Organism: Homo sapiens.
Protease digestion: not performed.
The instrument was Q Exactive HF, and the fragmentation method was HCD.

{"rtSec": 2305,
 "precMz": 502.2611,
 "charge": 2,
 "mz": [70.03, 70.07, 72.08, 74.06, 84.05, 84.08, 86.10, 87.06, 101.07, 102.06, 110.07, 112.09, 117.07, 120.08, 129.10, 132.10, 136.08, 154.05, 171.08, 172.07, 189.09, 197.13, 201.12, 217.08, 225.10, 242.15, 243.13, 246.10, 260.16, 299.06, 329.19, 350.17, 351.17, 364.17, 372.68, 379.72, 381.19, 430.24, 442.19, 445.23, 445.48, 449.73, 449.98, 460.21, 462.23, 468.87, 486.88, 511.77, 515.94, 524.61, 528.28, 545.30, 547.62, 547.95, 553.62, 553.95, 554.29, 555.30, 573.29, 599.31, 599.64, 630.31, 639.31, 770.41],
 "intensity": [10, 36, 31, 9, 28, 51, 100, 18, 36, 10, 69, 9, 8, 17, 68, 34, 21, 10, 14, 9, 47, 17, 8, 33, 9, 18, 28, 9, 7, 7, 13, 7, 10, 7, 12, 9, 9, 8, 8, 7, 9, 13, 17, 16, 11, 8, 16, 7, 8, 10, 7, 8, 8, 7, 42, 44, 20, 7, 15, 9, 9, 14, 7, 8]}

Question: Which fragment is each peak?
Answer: 84.05 [imm E-18] | 84.08 [imm K-17] | 86.10 [imm L/I] | 87.06 [imm N] | 101.07 [imm Q] | 102.06 [imm E] | 132.10 [y1] | 189.09 [a2] | 217.08 [b2] | 242.15 [y2-18] | 243.13 [y2-17] | 260.16 [y2] | 364.17 [b7-17^2+] | 372.68 [b7^2+] | 442.19 [b4-18] | 449.73 [y8-18^2+] | 460.21 [b4] | 545.30 [a5] | 573.29 [b5] | 630.31 [b6] | 770.41 [y7-17]

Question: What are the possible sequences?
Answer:
  SEKDIGNQL (firm)

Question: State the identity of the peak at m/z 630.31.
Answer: The identity of the m/z 630.31 peak is b6: the first 6 residues (SEKDIG), charge 1+.